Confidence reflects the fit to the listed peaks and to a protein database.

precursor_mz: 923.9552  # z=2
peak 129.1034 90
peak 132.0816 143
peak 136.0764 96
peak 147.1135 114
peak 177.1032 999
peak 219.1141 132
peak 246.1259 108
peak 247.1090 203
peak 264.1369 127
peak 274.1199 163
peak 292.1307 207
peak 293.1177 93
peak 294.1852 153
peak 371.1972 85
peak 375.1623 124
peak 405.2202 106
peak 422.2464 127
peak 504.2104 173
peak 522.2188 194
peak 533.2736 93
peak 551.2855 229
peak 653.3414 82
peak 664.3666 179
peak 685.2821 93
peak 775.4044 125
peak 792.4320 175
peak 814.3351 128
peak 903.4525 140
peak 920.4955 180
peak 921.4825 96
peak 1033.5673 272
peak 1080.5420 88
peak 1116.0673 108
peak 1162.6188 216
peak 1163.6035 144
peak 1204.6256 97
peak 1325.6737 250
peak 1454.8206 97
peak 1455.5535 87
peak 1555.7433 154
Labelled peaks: y1 (147.11), y2 (294.19), y3 (422.25), y4 (551.29), y5 (664.37), y6 (792.43), y7 (920.50), y8 (1033.57), y9 (1162.62), y10 (1325.67), y12 (1555.74), b2 (292.13), b4 (522.22), b5 (685.28), b6 (814.34), y1-H2O (129.10), y3-NH3 (405.22), y4-H2O (533.27), y6-NH3 (775.40), y7-NH3 (903.45), b2-H2O (274.12), b3-H2O (375.16), b4-H2O (504.21), a1 (177.10), a2 (264.14), int ELQ (371.20), immonium Y (136.08)
Possible sequences: {"[+57.0215]-FSTEYELQQLEQFK": 0.75}
Neutral mass: 1845.896 Da

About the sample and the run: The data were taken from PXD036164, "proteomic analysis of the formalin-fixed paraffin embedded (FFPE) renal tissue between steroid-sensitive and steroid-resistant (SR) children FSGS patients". The sample was taken from Homo sapiens. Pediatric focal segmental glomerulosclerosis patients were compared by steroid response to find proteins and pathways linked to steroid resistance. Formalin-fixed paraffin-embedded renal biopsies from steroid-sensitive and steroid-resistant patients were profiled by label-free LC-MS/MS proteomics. Conditions of this sample: material: kidney biopsy, formalin-fixed paraffin-embedded; clinical group: focal segmental glomerulosclerosis (children). The digest was prepared with trypsin. Tandem mass spectra were obtained on Q Exactive HF by means of HCD fragmentation.